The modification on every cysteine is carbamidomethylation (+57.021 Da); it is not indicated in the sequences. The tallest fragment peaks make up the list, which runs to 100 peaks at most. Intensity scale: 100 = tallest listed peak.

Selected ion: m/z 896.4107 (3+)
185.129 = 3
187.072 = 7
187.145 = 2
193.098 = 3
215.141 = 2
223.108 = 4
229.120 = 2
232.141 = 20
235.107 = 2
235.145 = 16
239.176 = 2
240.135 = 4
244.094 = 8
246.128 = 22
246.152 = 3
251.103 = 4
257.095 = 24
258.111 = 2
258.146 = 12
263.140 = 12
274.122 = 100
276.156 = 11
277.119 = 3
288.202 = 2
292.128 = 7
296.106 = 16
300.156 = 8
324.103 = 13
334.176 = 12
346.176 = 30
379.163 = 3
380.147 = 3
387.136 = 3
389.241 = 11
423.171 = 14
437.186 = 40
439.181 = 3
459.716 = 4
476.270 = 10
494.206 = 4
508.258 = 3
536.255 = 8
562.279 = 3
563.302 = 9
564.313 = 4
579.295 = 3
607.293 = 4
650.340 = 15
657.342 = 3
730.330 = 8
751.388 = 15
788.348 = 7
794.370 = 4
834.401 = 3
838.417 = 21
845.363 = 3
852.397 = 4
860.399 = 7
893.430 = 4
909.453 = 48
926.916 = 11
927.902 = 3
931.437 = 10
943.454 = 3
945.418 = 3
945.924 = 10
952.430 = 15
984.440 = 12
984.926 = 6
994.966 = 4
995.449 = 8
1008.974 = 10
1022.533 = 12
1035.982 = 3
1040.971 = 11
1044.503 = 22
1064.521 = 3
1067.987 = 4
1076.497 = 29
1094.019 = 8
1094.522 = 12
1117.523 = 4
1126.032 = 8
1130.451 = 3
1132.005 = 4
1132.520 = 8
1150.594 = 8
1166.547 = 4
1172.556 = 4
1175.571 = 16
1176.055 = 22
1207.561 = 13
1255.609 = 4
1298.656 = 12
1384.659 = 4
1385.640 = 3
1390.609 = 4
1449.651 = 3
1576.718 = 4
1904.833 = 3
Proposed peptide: LCYVALDFEQEM[Oxidation]QIASTSSSLEK, carrying a sodium ion in place of a proton (+21.982 Da) at an undetermined site
Confidence: very likely
Protein: Actin (DPMN_090958, A0A9D4QYS5)
Taxon: Dreissena polymorpha
Observed mass: 2686.210 Da
Annotation:
ion	m/z
y2	276.16
y3	389.24
y4	476.27
y5	563.30
y6	650.34
y7	751.39
y8	838.42
y9	909.45
y10	1022.53
y11	1150.59
y14	1576.72
y16++	926.92
y17++	984.44
y18++	1040.97
y19++	1076.50
y20++	1126.03
y21++	1207.56
b2	274.12
b3	437.19
b4	536.26
b5	607.29
b11	1390.61
y2-H2O	258.15
y13-CH4SO	1384.66
y17-CH4SO++	952.43
y18-CH4SO++	1008.97
y19-NH3++	1067.99
y20-NH3++	1117.52
a2	246.13
a4	508.26
a5	579.30
int. AL	185.13
int. LD	229.12
int. YV-CO	235.15
int. EQ	258.11
int. YV	263.14
int. FE	277.12
int. CY-CO	296.11
int. ALD	300.16
int. CY	324.10
int. YVA	334.18
int. CYV	423.17
int. CYVA	494.21

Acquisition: Derived from Dreissena polymorpha. The proteins had been digested by trypsin. The peptides were measured on Q Exactive.